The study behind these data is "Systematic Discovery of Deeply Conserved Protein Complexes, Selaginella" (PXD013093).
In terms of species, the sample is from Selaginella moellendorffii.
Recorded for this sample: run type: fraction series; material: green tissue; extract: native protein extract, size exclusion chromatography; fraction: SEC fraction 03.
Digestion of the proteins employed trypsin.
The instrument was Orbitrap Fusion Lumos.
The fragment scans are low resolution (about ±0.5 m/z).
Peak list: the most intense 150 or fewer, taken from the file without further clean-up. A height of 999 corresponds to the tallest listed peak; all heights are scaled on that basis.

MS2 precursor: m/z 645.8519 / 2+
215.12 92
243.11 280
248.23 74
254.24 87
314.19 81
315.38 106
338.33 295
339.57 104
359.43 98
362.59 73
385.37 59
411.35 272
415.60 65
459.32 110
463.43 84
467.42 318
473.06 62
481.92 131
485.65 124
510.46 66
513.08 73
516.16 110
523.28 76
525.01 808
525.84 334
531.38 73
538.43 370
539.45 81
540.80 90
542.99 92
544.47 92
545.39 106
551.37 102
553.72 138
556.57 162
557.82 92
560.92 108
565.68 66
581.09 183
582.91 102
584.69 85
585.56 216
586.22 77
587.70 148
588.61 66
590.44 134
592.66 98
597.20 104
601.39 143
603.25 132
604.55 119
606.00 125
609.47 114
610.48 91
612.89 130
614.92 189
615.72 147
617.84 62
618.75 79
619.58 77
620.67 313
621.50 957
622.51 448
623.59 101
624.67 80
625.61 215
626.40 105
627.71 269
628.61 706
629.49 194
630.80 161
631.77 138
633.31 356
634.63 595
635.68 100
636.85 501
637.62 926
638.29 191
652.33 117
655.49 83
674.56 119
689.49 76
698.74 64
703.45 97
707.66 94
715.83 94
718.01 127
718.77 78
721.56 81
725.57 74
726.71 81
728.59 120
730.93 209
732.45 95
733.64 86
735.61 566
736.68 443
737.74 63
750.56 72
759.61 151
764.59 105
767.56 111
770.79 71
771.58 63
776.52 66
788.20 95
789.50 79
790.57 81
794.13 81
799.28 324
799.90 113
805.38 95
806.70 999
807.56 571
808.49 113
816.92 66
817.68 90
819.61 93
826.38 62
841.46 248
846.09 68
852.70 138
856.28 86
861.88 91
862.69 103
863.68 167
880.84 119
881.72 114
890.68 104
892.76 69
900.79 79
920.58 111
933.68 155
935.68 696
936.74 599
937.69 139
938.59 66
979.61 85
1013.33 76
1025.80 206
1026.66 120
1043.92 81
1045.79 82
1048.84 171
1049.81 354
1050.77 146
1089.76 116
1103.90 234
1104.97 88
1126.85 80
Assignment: ELLEANPIYTK
Certainty: 0.99
Modifications: none; Intensity explained: 31%; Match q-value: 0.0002; Measured neutral mass: 1289.689 Da; Residues whose order the peaks leave open: E1-L2, T10-K11
Peak assignments: 248.23 = y2 | 411.35 = y3 | 621.50 = y5 | 735.61 = y6 | 806.70 = y7 | 935.68 = y8 | 1048.84 = y9 | 525.01 = y9(2+) | 243.11 = b2 | 556.57 = b5 | 767.56 = b7 | 789.50 = y7-NH3 | 338.33 = b3-H2O | 467.42 = b4-H2O | 538.43 = b5-H2O | 750.56 = b7-NH3 | 862.69 = b8-H2O | 1126.85 = b10-H2O | 636.85 = p-H2O(2+) | 539.45 = b5-H2O isotope | 622.51 = y5 isotope | 807.56 = y7 isotope